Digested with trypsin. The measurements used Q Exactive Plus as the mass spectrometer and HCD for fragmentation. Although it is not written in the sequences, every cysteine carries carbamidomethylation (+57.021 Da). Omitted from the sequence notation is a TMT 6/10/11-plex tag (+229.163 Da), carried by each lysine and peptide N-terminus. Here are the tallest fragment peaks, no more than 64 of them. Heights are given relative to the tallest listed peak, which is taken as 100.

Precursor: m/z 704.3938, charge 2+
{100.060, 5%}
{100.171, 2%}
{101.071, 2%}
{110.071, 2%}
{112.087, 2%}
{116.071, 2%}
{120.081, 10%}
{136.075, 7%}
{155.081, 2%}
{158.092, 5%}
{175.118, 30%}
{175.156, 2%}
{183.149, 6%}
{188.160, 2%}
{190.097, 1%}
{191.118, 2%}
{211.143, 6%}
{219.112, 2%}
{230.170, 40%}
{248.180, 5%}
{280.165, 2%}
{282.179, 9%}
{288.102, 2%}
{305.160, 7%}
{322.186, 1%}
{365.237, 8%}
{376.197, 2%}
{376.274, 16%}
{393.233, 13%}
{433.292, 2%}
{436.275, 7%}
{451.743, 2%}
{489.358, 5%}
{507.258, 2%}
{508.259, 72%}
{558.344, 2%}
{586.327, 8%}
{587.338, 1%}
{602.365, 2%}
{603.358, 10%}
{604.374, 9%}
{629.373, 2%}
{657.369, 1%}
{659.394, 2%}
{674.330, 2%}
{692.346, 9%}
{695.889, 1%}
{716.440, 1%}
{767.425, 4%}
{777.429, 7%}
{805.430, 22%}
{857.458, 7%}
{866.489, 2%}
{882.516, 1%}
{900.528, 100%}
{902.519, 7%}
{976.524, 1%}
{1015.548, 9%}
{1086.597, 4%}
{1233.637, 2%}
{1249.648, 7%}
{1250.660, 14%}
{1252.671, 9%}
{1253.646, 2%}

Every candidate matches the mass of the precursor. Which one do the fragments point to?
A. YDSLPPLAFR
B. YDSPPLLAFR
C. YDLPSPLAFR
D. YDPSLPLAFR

Pick D, YDPSLPLAFR. Matched b and y fragment ions: 9 for A, 9 for B, 9 for C and 11 for D.

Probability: 99%
Fragment assignments: y8 900.528 | b2 508.259 | whole tag 230.170 | y1 175.118 | b5 805.430 | b1 393.233 | imm F 120.081 | y5 603.358 | b4 692.346 | b7 1015.548 | int PLA 282.179 | y5-NH3 586.327 | a1 365.237 | a5 777.429 | imm Y 136.075 | y2-NH3 305.160 | int LP-CO 183.149 | int LP 211.143 | y1-NH3 158.092 | b8 1086.597 | int AF-CO 191.118 | y3-NH3 376.197 | int AF 219.112 | b4-H2O 674.330 | imm R-NH3 112.087 | y2 322.186 | y8-H2O 882.516 | parent-NH3(2+) 695.889 | y6 716.440